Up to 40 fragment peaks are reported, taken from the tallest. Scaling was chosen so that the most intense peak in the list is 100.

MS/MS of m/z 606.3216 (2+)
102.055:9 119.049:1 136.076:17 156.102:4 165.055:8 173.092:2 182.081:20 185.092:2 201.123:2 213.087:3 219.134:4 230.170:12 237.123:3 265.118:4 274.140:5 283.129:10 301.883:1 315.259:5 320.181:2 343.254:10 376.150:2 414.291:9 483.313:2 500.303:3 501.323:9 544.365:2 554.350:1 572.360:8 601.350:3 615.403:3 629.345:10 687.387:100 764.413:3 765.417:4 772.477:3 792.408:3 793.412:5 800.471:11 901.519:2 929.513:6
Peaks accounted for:
ion	m/z
y1	182.081
y2	283.129
b1	343.254
b2	414.291
b3	501.323
b4	572.360
b5	687.387
b6	800.471
b7	929.513
y2-H2O	265.118
b3-H2O	483.313
b4-H2O	554.350
a1	315.259
a4	544.365
a6	772.477
a7	901.519
immonium E	102.055
immonium Y	136.076
whole tag	230.170
Match: [+229.1629]-LASADIETY [0.99]
Theoretical neutral mass: 1210.6284 Da
Precursor error: +0.2 ppm
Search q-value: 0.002
Measured neutral mass: 1210.629 Da
Cleavage: one end was not made by the enzyme
Order taken from the database: none

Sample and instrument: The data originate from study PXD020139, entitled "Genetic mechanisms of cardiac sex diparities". Taxonomy: Mus musculus. The protease used was trypsin. Instrument: Q Exactive HF; fragmentation: HCD.